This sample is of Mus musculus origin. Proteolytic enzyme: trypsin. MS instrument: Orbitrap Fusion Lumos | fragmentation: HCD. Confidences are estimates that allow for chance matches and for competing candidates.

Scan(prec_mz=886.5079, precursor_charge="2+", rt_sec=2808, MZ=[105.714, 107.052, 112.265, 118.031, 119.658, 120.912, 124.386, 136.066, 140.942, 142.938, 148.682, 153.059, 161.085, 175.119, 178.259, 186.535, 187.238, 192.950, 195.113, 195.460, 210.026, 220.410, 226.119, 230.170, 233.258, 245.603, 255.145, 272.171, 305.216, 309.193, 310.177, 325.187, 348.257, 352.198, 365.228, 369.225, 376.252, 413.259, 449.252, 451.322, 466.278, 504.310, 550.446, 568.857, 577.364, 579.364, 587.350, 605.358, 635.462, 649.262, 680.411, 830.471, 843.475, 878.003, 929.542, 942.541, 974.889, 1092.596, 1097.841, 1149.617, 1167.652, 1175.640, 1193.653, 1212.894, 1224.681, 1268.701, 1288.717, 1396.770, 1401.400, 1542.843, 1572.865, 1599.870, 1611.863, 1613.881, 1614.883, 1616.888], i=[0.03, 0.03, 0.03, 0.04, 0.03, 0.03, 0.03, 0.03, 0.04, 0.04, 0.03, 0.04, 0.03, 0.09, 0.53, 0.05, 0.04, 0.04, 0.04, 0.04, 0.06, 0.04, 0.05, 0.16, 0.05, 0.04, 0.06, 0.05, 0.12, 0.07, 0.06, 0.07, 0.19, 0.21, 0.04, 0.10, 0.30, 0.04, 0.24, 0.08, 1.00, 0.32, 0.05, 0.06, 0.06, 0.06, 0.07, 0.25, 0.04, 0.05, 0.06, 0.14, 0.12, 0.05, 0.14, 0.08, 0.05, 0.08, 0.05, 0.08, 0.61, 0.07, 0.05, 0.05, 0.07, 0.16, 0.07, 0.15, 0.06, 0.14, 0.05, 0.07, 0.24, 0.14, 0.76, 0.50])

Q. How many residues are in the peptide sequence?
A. 13 residues.

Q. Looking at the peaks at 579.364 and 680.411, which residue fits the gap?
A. The gap comes to 101.047. The residue that fits is threonine (T), residue mass 101.048.

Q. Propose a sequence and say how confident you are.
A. [TMTpro]-AQTPQVYTIPPPR (99%)

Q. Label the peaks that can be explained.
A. 466.278 y4, 1167.652 y10, 504.310 b2, 376.252 b1, 605.358 b3, 449.252 y4-NH3, 352.198 y3-NH3, 348.257 a1, 1268.701 y11, 1396.770 y12, 830.471 b5, 929.542 b6, 843.475 y7, 305.216 whole tag, 369.225 y3, 175.119 y1, 1092.596 b7, 942.541 y8, 325.187 PQV internal, 1175.640 b8-H2O, 1288.717 b9-H2O, 587.350 b3-H2O, 579.364 y5, 680.411 y6, 255.145 y2-NH3, 577.364 a3, 272.171 y2, 1193.653 b8, 226.119 PQ internal, 195.113 PP internal

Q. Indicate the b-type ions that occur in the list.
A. b1, b2, b3, b5, b6, b7 and b8.

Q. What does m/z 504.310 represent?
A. m/z 504.310 represents b2, namely the first 2 residues (AQ), charge 1+.

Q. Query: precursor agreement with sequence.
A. The calculated m/z is 886.5049, so the error is +3.3 ppm.